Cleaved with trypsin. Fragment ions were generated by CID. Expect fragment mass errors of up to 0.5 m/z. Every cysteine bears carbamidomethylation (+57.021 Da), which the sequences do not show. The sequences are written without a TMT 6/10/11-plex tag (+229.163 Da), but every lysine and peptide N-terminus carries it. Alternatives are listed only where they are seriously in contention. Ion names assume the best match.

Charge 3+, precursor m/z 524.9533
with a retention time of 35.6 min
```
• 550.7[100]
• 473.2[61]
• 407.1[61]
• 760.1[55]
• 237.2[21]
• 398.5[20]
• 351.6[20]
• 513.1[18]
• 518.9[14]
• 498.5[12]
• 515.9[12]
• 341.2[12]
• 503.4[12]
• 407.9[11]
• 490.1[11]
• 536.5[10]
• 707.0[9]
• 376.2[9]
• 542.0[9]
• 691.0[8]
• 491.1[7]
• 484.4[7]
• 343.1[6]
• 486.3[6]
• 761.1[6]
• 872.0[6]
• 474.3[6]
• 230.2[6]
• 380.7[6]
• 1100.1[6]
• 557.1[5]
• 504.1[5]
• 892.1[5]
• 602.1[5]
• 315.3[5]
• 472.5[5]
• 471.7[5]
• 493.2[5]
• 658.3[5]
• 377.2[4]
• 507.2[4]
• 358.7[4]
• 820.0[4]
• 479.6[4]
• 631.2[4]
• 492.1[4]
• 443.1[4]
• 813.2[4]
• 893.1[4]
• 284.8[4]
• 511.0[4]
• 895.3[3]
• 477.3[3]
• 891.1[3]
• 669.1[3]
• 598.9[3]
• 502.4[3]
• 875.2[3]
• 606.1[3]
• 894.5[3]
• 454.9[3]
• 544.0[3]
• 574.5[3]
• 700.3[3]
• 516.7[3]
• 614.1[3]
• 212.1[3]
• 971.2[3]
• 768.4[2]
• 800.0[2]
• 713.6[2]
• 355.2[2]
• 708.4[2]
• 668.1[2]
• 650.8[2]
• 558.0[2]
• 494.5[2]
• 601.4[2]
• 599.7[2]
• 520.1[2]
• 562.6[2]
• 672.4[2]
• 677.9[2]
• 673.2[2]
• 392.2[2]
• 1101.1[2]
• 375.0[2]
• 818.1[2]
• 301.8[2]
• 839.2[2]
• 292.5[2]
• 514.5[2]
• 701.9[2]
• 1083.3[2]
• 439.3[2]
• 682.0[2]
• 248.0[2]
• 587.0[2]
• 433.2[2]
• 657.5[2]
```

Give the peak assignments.
376.2 = y1 | 473.2 = y2 | 237.2 = y2++ | 602.1 = y3 | 407.1 = y5++ | 471.7 = y6++ | 343.1 = b1 | 631.2 = b4 | 760.1 = b5 | 550.7 = b8++ | 542.0 = b8-H2O++ | 398.5 = y5-H2O++ or y5-NH3++ | 518.9 = prec-H2O+++ | 474.3 = y2 M+1 | 761.1 = b5 M+1

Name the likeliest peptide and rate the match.
IGACEPNEPK [very high, 99%]

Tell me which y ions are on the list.
y1, y2, y3, y5 and y6.